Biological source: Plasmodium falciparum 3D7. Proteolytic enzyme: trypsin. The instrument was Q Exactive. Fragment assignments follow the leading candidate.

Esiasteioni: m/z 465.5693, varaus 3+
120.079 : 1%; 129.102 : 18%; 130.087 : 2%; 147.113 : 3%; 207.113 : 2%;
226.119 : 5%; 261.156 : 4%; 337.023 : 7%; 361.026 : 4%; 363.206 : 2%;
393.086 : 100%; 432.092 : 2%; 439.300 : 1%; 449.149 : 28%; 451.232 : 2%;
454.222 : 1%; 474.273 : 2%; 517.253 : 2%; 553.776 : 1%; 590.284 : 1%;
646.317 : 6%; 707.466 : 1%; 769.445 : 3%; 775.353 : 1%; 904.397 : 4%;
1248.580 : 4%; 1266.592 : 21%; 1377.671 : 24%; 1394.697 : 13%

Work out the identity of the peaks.
mz,ion
147.113,y(1)+ +K
261.156,y(2)+ +N
474.273,y(4)+ +NV
646.317,y(6)+ +GD
775.353,y(7)+ +E
904.397,y(8)+ +E
590.284,y(10)++ +FK
1266.592,y(11)+ +S
363.206,b(3)+ +KSF
1248.580,b(11)+
129.102,y(1)-H2O+
130.087,y(1)-NH3+
1394.697,p+
120.079,F immonium

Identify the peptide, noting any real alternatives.
* KSFKEEGDNVNK (high, 99%)

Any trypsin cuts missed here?
Missed after K1 and K4; count 2.

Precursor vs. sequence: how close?
theoretical_mz=465.5685; error=+1.7 ppm.

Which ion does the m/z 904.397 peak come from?
The identity of the m/z 904.397 peak is y(8)+: the last 8 residues (EEGDNVNK), charge 1+.